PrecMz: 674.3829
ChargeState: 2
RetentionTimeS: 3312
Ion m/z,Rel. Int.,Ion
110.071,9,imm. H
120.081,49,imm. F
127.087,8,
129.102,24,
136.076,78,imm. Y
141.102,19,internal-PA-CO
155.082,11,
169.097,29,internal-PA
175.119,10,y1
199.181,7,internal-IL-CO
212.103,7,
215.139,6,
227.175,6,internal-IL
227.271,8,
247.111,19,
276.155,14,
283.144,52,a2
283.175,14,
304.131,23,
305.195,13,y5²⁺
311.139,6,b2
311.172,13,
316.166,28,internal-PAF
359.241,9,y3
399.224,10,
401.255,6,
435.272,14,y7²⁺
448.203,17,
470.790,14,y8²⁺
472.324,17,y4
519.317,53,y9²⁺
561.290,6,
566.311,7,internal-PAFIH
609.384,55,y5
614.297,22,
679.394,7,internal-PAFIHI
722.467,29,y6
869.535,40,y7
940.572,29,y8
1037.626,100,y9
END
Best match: FYPAFIHILAR
Chance of being right: 99%
Competing matches: n/a
Modifications: none
Molecular formula: C68H98N16O13
Error: +1.0 ppm
Explained intensity: 76%
Cleavages seen: 8 of 10
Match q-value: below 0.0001
Measured neutral mass: 1346.751 Da
Order not fixed by the main ion series: F1-Y2, L9-A10

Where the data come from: Enzyme used for proteolysis: trypsin. Note that fragmentation was by HCD.